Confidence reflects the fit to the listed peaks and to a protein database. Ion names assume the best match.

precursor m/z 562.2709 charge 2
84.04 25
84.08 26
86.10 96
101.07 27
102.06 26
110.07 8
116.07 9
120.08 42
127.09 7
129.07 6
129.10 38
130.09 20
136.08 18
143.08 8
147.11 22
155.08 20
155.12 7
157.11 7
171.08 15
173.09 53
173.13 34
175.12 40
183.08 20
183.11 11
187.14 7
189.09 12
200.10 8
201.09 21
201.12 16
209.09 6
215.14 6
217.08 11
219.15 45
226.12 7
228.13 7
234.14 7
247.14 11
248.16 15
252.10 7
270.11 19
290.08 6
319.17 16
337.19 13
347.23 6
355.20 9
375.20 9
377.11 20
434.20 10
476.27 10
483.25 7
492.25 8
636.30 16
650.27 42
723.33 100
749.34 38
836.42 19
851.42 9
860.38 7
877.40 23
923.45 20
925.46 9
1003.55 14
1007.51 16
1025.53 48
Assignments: y1 (147.11), y2 (248.16), y3 (347.23), y4 (476.27), y5 (636.30), y6 (723.33), y7 (836.42), y8 (923.45), b2 (201.09), y1-H2O (129.10), y1-NH3 (130.09), b2-H2O (183.08), b3-H2O (270.11), a1 (102.06), a2 (173.09), int. SC(cam)E (377.11), Imm-E-H2O (84.04), Imm-K-NH3 (84.08), Imm-L/I (86.10)
Candidates: {"EASLSC(cam)EVTK": 0.99}
Modifications: carbamidomethylation on C6 | Formula: C45H78N12O19S | Calculated monoisotopic mass: 1122.5227 Da | Precursor mass error: +4.1 ppm | Explained intensity: 45% | Backbone bonds with an ion: 8 of 9 | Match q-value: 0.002 | Organism: Mus musculus | Precursor neutral mass: 1122.527 Da | Order not shown by the fragments: E1-A2

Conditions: The study covers Homo sapiens and Mus musculus. Experimental condition: strain: C2 myotubes; material: myotube lysate pull-down eluate (gel band). Proteins were proteolysed with trypsin. Recorded on Q Exactive. Peaks come from MaxQuant's processed lists, in which most multiply charged fragments are given as 1+.